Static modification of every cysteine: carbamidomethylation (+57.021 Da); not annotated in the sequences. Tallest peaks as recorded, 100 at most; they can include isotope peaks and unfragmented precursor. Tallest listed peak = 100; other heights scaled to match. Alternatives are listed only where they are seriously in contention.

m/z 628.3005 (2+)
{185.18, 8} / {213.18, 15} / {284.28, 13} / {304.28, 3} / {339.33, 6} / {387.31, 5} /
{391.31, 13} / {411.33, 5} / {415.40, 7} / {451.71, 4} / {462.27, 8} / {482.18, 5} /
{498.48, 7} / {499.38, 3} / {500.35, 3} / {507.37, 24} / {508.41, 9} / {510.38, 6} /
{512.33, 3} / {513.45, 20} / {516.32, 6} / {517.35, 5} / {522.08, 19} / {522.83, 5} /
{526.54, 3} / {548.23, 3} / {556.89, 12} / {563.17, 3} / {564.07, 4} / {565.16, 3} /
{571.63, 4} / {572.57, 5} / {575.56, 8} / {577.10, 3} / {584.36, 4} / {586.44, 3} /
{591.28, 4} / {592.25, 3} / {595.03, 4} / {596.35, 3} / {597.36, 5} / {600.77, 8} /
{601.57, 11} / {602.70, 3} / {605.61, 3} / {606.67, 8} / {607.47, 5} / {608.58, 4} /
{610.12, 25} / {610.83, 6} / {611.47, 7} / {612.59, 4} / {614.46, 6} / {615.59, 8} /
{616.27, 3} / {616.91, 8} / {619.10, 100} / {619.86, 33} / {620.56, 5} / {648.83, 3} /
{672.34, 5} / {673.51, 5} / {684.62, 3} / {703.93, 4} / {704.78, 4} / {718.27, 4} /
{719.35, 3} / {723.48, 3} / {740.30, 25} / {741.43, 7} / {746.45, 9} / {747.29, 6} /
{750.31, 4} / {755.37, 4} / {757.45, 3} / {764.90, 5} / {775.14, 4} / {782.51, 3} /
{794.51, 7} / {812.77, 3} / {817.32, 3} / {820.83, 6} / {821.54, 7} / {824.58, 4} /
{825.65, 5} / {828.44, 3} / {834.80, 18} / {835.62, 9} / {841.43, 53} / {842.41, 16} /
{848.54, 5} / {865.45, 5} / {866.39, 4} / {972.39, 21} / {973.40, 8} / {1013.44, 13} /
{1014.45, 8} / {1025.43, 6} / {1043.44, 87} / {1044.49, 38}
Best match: LVAMTDYASER
Chance of being right: 99%
Mods: none
Formula: C53H86N14O19S
Precursor mass error: -4.0 ppm
Share of listed intensity explained: 48%
Bonds covered: 7 of 10
Observed mass: 1254.586 Da
Order not shown by the fragments: L1-V2, D6-Y7, E10-R11
Fragment ions: [(304.28, "y_2"), (391.31, "y_3"), (462.27, "y_4"), (740.30, "y_6"), (841.43, "y_7"), (972.39, "y_8"), (1043.44, "y_9"), (213.18, "b_2"), (284.28, "b_3"), (516.32, "b_5"), (865.45, "b_8"), (1025.43, "y_9-H2O"), (513.45, "y_9-H2O²⁺"), (185.18, "a_2"), (387.31, "a_4"), (619.10, "precursor-H2O²⁺"), (741.43, "y_6 M+1"), (842.41, "y_7 M+1"), (866.39, "b_8 M+1"), (973.40, "y_8 M+1"), (1044.49, "y_9 M+1")]

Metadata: Sample species: Magallana gigas. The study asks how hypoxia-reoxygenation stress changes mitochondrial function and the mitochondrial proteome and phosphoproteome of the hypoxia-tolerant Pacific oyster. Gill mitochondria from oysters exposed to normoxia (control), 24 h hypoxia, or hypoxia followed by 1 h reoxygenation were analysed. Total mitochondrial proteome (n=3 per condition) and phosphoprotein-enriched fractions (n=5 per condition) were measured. Conditions of this sample: material: gill mitochondria; extract: phosphoprotein-enriched mitochondrial proteins. The proteins had been digested by trypsin. Low-resolution MS/MS; allow 0.5 m/z on fragment masses.